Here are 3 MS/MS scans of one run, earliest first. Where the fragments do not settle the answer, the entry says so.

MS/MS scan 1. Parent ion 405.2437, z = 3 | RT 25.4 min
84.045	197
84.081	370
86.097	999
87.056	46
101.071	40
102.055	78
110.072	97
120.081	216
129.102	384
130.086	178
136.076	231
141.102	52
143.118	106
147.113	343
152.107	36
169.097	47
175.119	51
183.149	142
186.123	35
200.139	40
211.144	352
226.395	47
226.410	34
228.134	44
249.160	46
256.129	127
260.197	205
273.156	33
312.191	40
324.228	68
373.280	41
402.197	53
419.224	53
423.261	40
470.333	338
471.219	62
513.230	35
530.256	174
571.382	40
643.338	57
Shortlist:
1. [+57.0215]-SKEQLTPLIK (0.65)
2. SK[+57.0215]EQLTPLIK (0.10)
These differ only in where the modification sits.
Peak identities for the first candidate:
84.045	197	imm. E-H2O
84.081	370	imm. K-NH3
86.097	999	imm. L/I
87.056	46	unassigned
101.071	40	imm. Q
102.055	78	imm. E
110.072	97	unassigned
120.081	216	unassigned
129.102	384	y1-H2O
130.086	178	y1-NH3
136.076	231	unassigned
141.102	52	unassigned
143.118	106	unassigned
147.113	343	y1
152.107	36	unassigned
169.097	47	unassigned
175.119	51	unassigned
183.149	142	internal-PL-CO
186.123	35	unassigned
200.139	40	unassigned
211.144	352	internal-PL
226.395	47	unassigned
226.410	34	unassigned
228.134	44	unassigned
249.160	46	unassigned
256.129	127	b2-NH3
260.197	205	y2
273.156	33	b2
312.191	40	internal-LTP
324.228	68	internal-PLI
373.280	41	y3
402.197	53	b3
419.224	53	unassigned
423.261	40	unassigned
470.333	338	y4
471.219	62	unassigned
513.230	35	b4-NH3
530.256	174	b4
571.382	40	y5
643.338	57	b5

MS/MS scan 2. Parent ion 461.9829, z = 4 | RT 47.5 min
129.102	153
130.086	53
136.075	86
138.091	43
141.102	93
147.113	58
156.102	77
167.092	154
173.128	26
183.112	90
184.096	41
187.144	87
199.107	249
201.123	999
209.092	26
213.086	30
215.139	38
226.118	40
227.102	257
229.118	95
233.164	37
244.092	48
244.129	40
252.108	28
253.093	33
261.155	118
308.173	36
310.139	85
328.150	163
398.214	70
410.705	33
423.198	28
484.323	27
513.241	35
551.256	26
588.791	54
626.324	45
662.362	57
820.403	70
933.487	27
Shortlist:
1. DLPETLNELH[+57.0215]LDHNK (0.75)
Peak identities:
129.102	153	y1-H2O
130.086	53	y1-NH3
136.075	86	unassigned
138.091	43	unassigned
141.102	93	unassigned
147.113	58	y1
156.102	77	unassigned
167.092	154	unassigned
173.128	26	unassigned
183.112	90	unassigned
184.096	41	unassigned
187.144	87	internal-TL-CO
199.107	249	internal-PE-CO
201.123	999	a2
209.092	26	internal-PE-H2O
213.086	30	unassigned
215.139	38	internal-TL
226.118	40	unassigned
227.102	257	internal-PE
229.118	95	b2
233.164	37	unassigned
244.092	48	internal-NE
244.129	40	y2-NH3
252.108	28	internal-HN
253.093	33	internal-DH
261.155	118	y2
308.173	36	internal-LH[+57.0215]
310.139	85	internal-PET-H2O
328.150	163	internal-PET
398.214	70	y3
410.705	33	y6++
423.198	28	internal-H[+57.0215]LD
484.323	27	unassigned
513.241	35	y4
551.256	26	internal-NELH[+57.0215]
588.791	54	y9++
626.324	45	y5
662.362	57	unassigned
820.403	70	y6
933.487	27	y7

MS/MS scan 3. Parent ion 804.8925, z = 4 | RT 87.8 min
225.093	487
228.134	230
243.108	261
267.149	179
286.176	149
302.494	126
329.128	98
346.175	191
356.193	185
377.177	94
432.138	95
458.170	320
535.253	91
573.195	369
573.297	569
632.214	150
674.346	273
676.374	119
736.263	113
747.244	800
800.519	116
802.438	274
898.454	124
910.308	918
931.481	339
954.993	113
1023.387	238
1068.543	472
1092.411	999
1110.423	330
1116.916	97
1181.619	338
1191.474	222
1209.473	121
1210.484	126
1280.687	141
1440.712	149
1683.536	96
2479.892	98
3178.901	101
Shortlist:
1. [+43.0058]-MPC[+57.0215]AEDYLSVVLNQLC[+57.0215]VLHEKTPVSDR (0.85)
Precursor error: -0.1 ppm; Source protein: Albumin (ALB, P02768)
Peak identities:
225.093	487	unassigned
228.134	230	internal-LN
243.108	261	internal-NQ
267.149	179	unassigned
286.176	149	internal-SVV
302.494	126	unassigned
329.128	98	internal-PC[+57.0215]A
346.175	191	unassigned
356.193	185	internal-LNQ
377.177	94	y3
432.138	95	b3
458.170	320	internal-PC[+57.0215]AE
535.253	91	unassigned
573.195	369	internal-PC[+57.0215]AED
573.297	569	y5
632.214	150	b5
674.346	273	y6
676.374	119	unassigned
736.263	113	internal-PC[+57.0215]AEDY
747.244	800	b6
800.519	116	unassigned
802.438	274	y7
898.454	124	y15++
910.308	918	b7
931.481	339	y8
954.993	113	y16++
1023.387	238	b8
1068.543	472	y9
1092.411	999	b9-H2O
1110.423	330	b9
1116.916	97	unassigned
1181.619	338	y10
1191.474	222	b10-H2O
1209.473	121	b10
1210.484	126	b10 isotope
1280.687	141	y11
1440.712	149	y12
1683.536	96	unassigned
2479.892	98	unassigned
3178.901	101	unassigned

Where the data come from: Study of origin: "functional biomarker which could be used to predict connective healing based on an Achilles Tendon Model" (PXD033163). Organism of origin: Homo sapiens. The sample: material: Achilles tendon biopsy; clinical group: acute Achilles tendon rupture; method: C18 nanoLC, Q Exactive HF, data-dependent HCD. The proteins underwent trypsin digestion. Acquired with HCD fragmentation.